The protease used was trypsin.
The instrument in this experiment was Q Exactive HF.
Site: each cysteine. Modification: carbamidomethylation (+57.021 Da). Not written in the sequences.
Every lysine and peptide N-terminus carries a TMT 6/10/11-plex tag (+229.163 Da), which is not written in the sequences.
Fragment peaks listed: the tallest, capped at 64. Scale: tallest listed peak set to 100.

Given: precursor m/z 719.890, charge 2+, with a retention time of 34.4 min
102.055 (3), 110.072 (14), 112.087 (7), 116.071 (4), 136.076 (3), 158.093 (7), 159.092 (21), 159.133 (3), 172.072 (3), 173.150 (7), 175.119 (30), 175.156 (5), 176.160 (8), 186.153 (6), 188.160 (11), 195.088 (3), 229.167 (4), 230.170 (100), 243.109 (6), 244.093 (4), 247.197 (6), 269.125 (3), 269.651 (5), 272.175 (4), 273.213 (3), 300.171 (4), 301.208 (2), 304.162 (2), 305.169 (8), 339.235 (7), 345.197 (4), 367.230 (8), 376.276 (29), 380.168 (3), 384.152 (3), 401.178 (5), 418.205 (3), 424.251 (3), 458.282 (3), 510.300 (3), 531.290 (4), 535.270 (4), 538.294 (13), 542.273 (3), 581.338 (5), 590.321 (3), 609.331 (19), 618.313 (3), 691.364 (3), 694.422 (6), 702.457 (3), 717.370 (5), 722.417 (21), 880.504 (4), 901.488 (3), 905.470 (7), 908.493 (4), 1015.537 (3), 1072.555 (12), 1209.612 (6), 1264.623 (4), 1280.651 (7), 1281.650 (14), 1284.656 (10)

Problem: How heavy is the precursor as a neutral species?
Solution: In daltons, 1437.765, from (m/z − 1.00728) × 2.

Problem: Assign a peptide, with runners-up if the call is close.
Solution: HGNALWLNER (confidence 90%)

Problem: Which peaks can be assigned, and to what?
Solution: 102.055: Imm-E | 110.072: Imm-H | 112.087: Imm-R-NH3 | 158.093: y1-NH3 | 159.092: Imm-W | 175.119: y1 | 230.170: tag ion | 243.109: int(GNA) | 304.162: y2 | 339.235: a1 | 367.230: b1 | 401.178: y3-NH3 | 418.205: y3 | 424.251: b2 | 510.300: a3 | 531.290: y4 | 538.294: b3 | 581.338: a4 | 609.331: b4 | 694.422: a5 | 717.370: y5 | 722.417: b5 | 880.504: a6 | 901.488: y7 | 908.493: b6 | 1015.537: y8 | 1072.555: y9